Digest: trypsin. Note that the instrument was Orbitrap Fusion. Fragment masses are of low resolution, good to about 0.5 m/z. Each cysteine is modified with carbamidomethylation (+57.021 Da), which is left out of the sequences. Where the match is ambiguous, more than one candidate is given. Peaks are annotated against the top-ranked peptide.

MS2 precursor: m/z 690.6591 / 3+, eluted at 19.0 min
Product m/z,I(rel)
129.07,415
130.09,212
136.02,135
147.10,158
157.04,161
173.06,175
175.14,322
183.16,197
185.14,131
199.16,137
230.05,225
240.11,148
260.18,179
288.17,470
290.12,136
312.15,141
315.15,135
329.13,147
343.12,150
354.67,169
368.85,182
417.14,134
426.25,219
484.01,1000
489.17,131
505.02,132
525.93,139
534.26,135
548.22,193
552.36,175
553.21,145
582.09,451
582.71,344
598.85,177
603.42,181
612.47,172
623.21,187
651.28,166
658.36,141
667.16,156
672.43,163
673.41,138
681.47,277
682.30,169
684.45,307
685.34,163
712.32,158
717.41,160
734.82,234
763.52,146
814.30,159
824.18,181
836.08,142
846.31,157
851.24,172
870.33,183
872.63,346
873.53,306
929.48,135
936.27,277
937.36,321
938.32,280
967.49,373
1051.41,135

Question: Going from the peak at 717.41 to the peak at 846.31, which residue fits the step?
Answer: A difference of 128.90 is observed; it matches glutamate (E), residue mass 129.04.

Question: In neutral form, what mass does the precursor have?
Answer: Evaluating 3 × (m/z − 1.00728) gives 2068.955 Da.

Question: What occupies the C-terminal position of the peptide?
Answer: That is lysine (K).

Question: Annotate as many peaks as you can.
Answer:
y1-H2O 129.07
y1 147.10
a2 173.06
b2-H2O 183.16
y2 260.18
b5++ 312.15
b6++ 368.85
b7++ 426.25
b8++ 484.01
y4 489.17
b9++ 548.22
b5 623.21
y6 717.41
b12++ 734.82
y7 846.31
b7 851.24

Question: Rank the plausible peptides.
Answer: SIRHELDDEEEDLNDLK
Est. probability: 0.99
Not ruled out: none

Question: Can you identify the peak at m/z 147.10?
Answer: The ion observed at m/z 147.10 is y1. It represents the last residue (K), charge 1+.